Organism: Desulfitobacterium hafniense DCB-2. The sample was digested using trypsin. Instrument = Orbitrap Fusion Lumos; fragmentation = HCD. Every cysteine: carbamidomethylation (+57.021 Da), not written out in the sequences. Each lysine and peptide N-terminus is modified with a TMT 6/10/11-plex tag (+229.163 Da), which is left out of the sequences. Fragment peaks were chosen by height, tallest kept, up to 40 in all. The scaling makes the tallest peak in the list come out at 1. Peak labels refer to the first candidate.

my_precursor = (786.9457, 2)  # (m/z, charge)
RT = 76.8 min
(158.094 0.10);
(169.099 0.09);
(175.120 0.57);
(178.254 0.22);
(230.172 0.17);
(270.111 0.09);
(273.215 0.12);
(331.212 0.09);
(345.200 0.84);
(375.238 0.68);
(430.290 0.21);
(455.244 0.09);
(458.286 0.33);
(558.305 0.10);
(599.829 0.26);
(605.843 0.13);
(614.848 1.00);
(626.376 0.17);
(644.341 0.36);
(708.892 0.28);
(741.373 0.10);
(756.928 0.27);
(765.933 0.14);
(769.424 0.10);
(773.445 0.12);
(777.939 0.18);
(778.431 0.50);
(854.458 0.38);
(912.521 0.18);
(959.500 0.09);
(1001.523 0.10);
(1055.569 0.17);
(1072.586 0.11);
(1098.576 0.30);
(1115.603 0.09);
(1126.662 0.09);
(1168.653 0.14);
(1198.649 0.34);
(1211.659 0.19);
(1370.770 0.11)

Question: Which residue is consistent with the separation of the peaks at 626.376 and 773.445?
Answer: The distance between the peaks is 147.069, which fits the residue mass of phenylalanine (F), 147.068.

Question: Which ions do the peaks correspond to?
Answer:
mz,ion
614.85,y11^2
345.20,b1
375.24,y3
175.12,y1
778.43,prec-NH3^2
644.34,y6
1198.65,b9
458.29,b2
1098.58,y10-NH3
599.83,b9^2
430.29,a2
1211.66,y11-NH3
912.52,b6-NH3
777.94,prec-H2O^2
230.17,cleaved tag
626.38,b4
605.84,y11-H2O^2
773.45,b5
158.09,y1-NH3
1001.52,y9-NH3
558.31,y10^2
1115.60,y10
270.11,int PGD
169.10,int PA

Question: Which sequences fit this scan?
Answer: DLPAFRPGDTVR - high, 99%

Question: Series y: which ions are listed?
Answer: y1, y3, y6, y10 and y11.

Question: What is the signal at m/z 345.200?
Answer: m/z 345.200 is assigned as b1, that is, the first residue (D), charge 1+.

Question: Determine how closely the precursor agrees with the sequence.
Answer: m/z calculated: 786.9384. Resulting error: +9.3 ppm.